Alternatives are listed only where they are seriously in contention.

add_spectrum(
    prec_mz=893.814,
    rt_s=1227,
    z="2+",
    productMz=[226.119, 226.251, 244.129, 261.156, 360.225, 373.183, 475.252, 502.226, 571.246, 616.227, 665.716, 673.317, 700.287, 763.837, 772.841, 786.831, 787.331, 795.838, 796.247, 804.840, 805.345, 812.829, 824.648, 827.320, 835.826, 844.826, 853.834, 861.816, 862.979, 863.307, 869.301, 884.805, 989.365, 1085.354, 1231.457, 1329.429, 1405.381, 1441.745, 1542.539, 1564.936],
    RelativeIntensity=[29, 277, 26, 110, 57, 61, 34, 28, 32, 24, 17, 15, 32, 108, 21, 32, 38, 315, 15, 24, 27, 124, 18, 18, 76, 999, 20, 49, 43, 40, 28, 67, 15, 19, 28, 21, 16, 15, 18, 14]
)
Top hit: RTDES[Phospho]EAM[Oxidation]S[Phospho]EDVNK [near certain]
Monoisotopic mass: 1785.6166 Da | Intensity explained: 55% | Observed mass: 1785.613 Da | Residues the ladder does not order: R1-D3, S5-E6, M8-E10, N13-K14
Matched peaks:
y_2-NH3: 244.129
y_2: 261.156
y_3: 360.225
b_3: 373.183
y_4: 475.252
b_4: 502.226
b_5-H3PO4: 571.246
y_6-H3PO4: 673.317
b_6-H3PO4: 700.287
p-H3PO4^2: 844.826
p-CH4SO^2: 861.816
b_7: 869.301
p-H2O^2: 884.805
y_8: 989.365
b_9-H3PO4: 1085.354
b_11-H3PO4: 1329.429
b_13-H3PO4: 1542.539

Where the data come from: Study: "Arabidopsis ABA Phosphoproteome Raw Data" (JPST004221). Sample origin: Arabidopsis thaliana. Experimental condition: strain: Col-0; genotype: wild type; material: root; treatment: abscisic acid (ABA); dose: 50 µM; time: 0 min; extract: phosphopeptide enrichment (HAMMOC). Enzyme used for proteolysis: trypsin. The peptide ions were fragmented by HCD; the mass spectrometer was Q Exactive.